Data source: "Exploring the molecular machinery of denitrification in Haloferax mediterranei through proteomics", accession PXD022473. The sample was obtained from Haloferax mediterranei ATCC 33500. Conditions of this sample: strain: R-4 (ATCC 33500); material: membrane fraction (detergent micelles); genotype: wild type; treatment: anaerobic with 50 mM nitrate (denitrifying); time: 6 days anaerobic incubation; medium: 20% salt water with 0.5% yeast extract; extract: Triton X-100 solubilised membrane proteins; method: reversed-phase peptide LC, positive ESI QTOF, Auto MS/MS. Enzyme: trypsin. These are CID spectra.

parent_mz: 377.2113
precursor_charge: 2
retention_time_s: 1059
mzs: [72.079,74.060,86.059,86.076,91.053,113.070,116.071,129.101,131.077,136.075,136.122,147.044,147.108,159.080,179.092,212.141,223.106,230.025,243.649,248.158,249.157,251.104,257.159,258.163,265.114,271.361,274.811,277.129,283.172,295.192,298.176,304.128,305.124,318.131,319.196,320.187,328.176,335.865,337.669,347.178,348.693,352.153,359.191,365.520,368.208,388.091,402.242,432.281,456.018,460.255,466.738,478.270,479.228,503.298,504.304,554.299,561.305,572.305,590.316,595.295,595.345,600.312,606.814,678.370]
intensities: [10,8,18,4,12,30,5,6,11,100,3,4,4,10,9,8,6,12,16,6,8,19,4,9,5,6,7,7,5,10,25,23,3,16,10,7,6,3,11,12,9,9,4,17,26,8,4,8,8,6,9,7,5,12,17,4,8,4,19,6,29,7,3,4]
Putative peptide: GTYLATK
Assignment confidence: very likely
Theoretical neutral mass: 752.4069 Da
Precursor mass error: +1.6 ppm
Bond coverage: 4 of 6
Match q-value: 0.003
Residues the ladder does not order: G1-T2, T6-K7
Annotation: immonium T 74.060, y1-H2O 129.101, immonium Y 136.075, y2 248.158, y5^2 298.176, b3-H2O 304.128, y3 319.196, p-H2O^2 368.208, y4 432.281, y5 595.345